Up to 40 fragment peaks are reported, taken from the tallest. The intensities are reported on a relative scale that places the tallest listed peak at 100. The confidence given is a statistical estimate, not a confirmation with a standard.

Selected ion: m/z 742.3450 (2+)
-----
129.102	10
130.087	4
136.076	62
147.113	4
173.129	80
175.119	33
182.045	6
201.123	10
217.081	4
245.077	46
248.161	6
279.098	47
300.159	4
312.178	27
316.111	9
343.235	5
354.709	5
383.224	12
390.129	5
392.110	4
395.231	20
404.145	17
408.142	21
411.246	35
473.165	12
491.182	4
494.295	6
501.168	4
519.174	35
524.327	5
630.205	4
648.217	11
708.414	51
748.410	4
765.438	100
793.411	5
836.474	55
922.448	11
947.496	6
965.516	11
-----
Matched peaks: y1 (175.119) | y2 (312.178) | y3 (411.246) | y4 (524.327) | y6 (708.414) | y6++ (354.709) | y7 (765.438) | y7++ (383.224) | y8 (836.474) | y9 (965.516) | b3 (404.145) | b4 (519.174) | b5 (648.217) | y7-NH3 (748.410) | y9-H2O (947.496) | b5-H2O (630.205) | a4 (491.182) | int(SI-CO) (173.129) | int(SI) (201.123) | int(DE-CO) (217.081) | int(DE) (245.077) | int(YD) (279.098) | int(DEA) (316.111) | int(EYD-H2O) (390.129) | int(EYD) (408.142) | immonium Y (136.076)
Proposed peptide: (-nh3)-QEYDEAGPSIVHR
Posterior probability: 99%
Other possibilities: -
Modifications: ammonia loss on the N-terminus
Explained intensity: 87%
Bond coverage: 9 of 12
Residues whose order the peaks leave open: Q1-Y3, P8-S9

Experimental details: The specimen is from Homo sapiens. The sample: strain: EndoC-betaH3; material: cell lysate immunoprecipitate; treatment: glucose 20 mM; extract: co-immunoprecipitation eluate, in-gel digest.